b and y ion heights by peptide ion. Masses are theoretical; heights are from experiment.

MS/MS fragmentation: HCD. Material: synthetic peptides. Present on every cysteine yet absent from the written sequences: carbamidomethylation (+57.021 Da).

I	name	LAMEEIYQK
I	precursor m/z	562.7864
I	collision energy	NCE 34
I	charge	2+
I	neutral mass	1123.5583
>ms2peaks
147.11 (44) (y1)
185.13 (67) (b2)
275.17 (31) (y2)
438.23 (65) (y3)
551.32 (30) (y4)
574.25 (9) (b5)
680.36 (49) (y5)
809.40 (84) (y6)
940.44 (100) (y7)
1011.48 (57) (y8)
//

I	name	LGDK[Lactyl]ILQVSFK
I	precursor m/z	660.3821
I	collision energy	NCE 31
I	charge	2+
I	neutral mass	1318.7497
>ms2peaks
147.11 (69) (y1)
171.11 (30) (b2)
286.14 (16) (b3)
294.18 (21) (y2)
356.72 (1) (b6^2+)
381.21 (65) (y3)
420.74 (3) (b7^2+)
480.28 (48) (y4)
486.26 (71) (b4)
517.82 (9) (y8^2+)
575.33 (5) (y9^2+)
599.34 (25) (b5)
603.84 (1) (y10^2+)
608.34 (30) (y5)
712.42 (9) (b6)
721.42 (100) (y6)
834.51 (71) (y7)
840.48 (5) (b7)
939.55 (2) (b8)
1026.58 (2) (b9)
1034.62 (14) (y8)
1149.65 (6) (y9)
1173.65 (1) (b10)
1206.67 (25) (y10)
//

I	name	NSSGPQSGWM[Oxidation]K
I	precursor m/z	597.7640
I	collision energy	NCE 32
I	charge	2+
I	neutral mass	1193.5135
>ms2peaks
147.11 (47) (y1)
202.08 (100) (b2)
289.11 (6) (b3)
294.15 (26) (y2)
346.14 (1) (b4)
425.20 (82) (y7^2+)
453.71 (14) (y8^2+)
480.23 (22) (y3)
497.23 (25) (y9^2+)
537.25 (48) (y4)
624.28 (56) (y5)
752.34 (11) (y6)
849.39 (30) (y7)
901.38 (1) (b9)
906.41 (48) (y8)
993.45 (50) (y9)
1048.42 (2) (b10)
//